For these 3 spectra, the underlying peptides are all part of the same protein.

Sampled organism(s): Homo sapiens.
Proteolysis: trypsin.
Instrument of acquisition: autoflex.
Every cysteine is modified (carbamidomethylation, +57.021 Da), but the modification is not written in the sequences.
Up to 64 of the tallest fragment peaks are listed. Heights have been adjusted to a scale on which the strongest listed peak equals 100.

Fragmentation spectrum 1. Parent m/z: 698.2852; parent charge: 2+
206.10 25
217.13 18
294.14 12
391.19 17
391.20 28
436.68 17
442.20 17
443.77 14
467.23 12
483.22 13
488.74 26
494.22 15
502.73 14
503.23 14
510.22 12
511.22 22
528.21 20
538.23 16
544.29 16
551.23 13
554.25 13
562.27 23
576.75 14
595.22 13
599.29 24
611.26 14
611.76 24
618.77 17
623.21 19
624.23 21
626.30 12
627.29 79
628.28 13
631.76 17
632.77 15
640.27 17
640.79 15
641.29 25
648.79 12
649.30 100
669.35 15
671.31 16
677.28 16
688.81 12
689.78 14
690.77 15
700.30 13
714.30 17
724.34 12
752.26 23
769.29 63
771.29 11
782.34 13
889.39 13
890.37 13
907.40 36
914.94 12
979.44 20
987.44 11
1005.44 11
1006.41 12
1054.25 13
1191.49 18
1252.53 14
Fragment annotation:
mz,ion
294.14,y2 +FQ
391.20,y3 +P
769.29,y6 +PNS(ph)
1005.44,y8 +HV
1191.49,y10 +GE
528.21,b5
627.29,b6 +V
724.34,b7 +P
671.31,y6-H3PO4
752.26,y6-NH3
510.22,b5-H2O
907.40,b9-H3PO4
502.73,b10-H3PO4(2+)
599.29,a6
649.30,p-H3PO4(2+)
689.78,p-NH3(2+)
503.23,b10-H3PO4(2+) M+1
Match: FGGEHVPNS(ph)PFQ (confidence 0.99)

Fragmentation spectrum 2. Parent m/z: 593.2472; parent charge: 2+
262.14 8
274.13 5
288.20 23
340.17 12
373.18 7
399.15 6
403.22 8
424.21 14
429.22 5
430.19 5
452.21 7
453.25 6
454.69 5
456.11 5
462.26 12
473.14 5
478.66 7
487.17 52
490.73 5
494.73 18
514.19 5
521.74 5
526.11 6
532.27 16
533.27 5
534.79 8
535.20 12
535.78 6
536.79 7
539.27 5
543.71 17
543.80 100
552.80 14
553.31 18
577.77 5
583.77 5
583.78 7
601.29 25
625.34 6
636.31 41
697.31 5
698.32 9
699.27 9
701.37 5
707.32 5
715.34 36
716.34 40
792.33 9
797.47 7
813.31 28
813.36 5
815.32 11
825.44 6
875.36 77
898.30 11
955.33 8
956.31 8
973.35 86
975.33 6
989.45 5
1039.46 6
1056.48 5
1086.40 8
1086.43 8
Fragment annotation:
mz,ion
288.20,y2 +IR
403.22,y3 +D
532.27,y4 +E
699.27,y5 +S(ph)
813.31,y6 +N
973.35,y7 +C
487.17,y7(2+)
1086.43,y8 +L
543.71,y8(2+)
898.30,b7
601.29,y5-H3PO4
715.34,y6-H3PO4
875.36,y7-H3PO4
955.33,y7-H2O
956.31,y7-NH3
478.66,y7-NH3(2+)
494.73,y8-H3PO4(2+)
535.20,y8-NH3(2+)
526.11,NS(ph)ED internal
Match: VLCNS(ph)EDIR (confidence 0.99)

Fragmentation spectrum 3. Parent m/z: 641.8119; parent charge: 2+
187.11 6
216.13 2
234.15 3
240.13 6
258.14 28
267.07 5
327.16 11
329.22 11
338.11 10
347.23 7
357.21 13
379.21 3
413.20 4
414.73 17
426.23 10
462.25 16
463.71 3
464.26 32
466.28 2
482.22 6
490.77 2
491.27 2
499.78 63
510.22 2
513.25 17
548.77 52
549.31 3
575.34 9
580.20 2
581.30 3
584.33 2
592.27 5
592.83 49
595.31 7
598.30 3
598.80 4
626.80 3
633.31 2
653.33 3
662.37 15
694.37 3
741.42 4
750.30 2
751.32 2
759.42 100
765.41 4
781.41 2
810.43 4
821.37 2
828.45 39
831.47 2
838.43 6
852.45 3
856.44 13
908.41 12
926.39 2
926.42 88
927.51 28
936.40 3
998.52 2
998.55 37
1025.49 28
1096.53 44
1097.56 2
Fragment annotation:
mz,ion
234.15,y2 +SK
347.23,y3 +L
462.25,y4 +D
575.34,y5 +L
662.37,y6 +S
759.42,y7 +P
926.42,y8 +S(ph)
463.71,y8(2+)
1025.49,y9 +V
513.25,y9(2+)
1096.53,y10 +A
548.77,y10(2+)
598.30,y11(2+) +V
187.11,b2 +SV
258.14,b3 +A
357.21,b4 +V
821.37,b8
936.40,b9 +D
216.13,y2-H2O
329.22,y3-H2O
741.42,y7-H2O
828.45,y8-H3PO4
908.41,y8-H2O
414.73,y8-H3PO4(2+)
927.51,y9-H3PO4
464.26,y9-H3PO4(2+)
998.55,y10-H3PO4
499.78,y10-H3PO4(2+)
549.31,y11-H3PO4(2+)
240.13,b3-H2O
426.23,b5-H3PO4
838.43,b9-H3PO4
592.83,p-H3PO4(2+)
633.31,p-NH3(2+)
267.07,VS(ph) internal
338.11,AVS(ph) internal
413.20,PSLD internal
598.80,y11(2+) M+1
Match: SVAVS(ph)PSLDLSK (confidence 0.99)

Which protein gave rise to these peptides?
Filamin-A (FLNA, P21333).